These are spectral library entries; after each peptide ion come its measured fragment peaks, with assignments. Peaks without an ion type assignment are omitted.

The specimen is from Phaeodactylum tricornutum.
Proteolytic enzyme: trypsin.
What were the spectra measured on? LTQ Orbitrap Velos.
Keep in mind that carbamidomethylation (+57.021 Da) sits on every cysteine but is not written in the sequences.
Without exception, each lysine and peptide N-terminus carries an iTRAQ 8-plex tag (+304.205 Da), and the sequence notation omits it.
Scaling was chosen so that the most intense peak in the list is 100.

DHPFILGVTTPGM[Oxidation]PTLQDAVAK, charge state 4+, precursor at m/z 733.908
171.113 <12> "LG internal"
302.117 <59> "PGM[Oxidation] internal"
305.210 <12> "tag ion"
451.314 <54> "y1"
457.754 <37> "b5 2+"
514.296 <20> "b6 2+"
522.351 <100> "y2"
542.805 <36> "b7 2+"
555.275 <21> "PTLQD internal"
557.297 <25> "b2"
592.341 <41> "b8 2+"
621.419 <49> "y3"
623.867 <27> "y9 2+"
624.367 <29> "y9 2+ 13C"
633.859 <35> "b9-H2O 2+"
642.863 <23> "b9 2+"
684.381 <40> "b10-H2O 2+"
692.456 <29> "y4"
693.387 <36> "b10 2+"
770.426 <41> "b12 2+"
807.486 <48> "y5"
843.942 <50> "b13 2+"
918.516 <11> "y6-NH3"
933.980 <10> "b15-H2O 2+"
935.540 <44> "y6"
1048.627 <18> "y7"
1183.678 <13> "b8"
1246.737 <16> "y9"
1385.776 <18> "b10"
Confidence in the match: near certain, 99%

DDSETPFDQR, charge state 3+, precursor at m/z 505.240
102.054 <12> "immonium E"
158.091 <12> "y1-NH3"
175.118 <100> "y1"
303.177 <31> "y2"
331.664 <12> "y5 2+"
400.199 <44> "y3-H2O"
420.231 <13> "b1"
535.257 <15> "b2"
565.274 <13> "y4"
662.319 <33> "y5"
751.331 <17> "b4"
Confidence in the match: near certain, 99%

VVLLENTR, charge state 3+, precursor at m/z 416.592
102.055 <3> "immonium E"
175.118 <24> "y1"
185.165 <7> "VL-CO internal"
213.160 <4> "VL internal"
215.139 <3> "LE-CO internal"
243.133 <4> "LE internal"
259.140 <7> "y2-NH3"
373.181 <7> "y3-NH3"
390.208 <27> "y3"
404.276 <100> "b1"
475.348 <8> "a2"
501.238 <7> "y4-H2O"
503.345 <59> "b2"
519.251 <58> "y4"
615.305 <3> "y5-NH3"
616.429 <17> "b3"
632.333 <64> "y5"
745.418 <36> "y6"
844.484 <4> "y7"
Confidence in the match: near certain, 99%

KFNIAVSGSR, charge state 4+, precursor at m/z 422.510
160.088 <4> "y3 2+"
175.119 <12> "y1"
253.141 <3> "y5 2+"
262.120 <3> "FN internal"
319.172 <7> "y3"
369.255 <32> "b1 2+"
406.205 <43> "y4"
442.789 <18> "b2 2+"
487.262 <3> "y5-H2O"
499.811 <100> "b3 2+"
505.272 <46> "y5"
556.353 <34> "b4 2+"
576.310 <27> "y6"
583.358 <8> "b5-NH3 2+"
591.871 <26> "b5 2+"
689.396 <2> "y7"
Confidence in the match: near certain, 99%

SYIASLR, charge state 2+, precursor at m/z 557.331
112.087 <13> "immonium R-NH3"
136.075 <26> "immonium Y"
157.106 <9> "y1-H2O"
158.092 <32> "y1-NH3"
175.118 <100> "y1"
254.150 <12> "IAS-H2O internal"
271.176 <21> "y2-NH3"
272.160 <8> "IAS internal"
288.201 <7> "y2"
305.211 <5> "tag ion"
358.206 <15> "y3-NH3"
392.241 <24> "b1"
429.244 <8> "y4-NH3"
435.224 <8> "YIAS internal"
446.270 <23> "y4"
527.308 <10> "a2"
537.295 <9> "b2-H2O"
555.304 <39> "b2"
559.354 <14> "y5"
668.388 <21> "b3"
722.414 <9> "y6"
739.424 <9> "b4"
Confidence in the match: near certain, 99%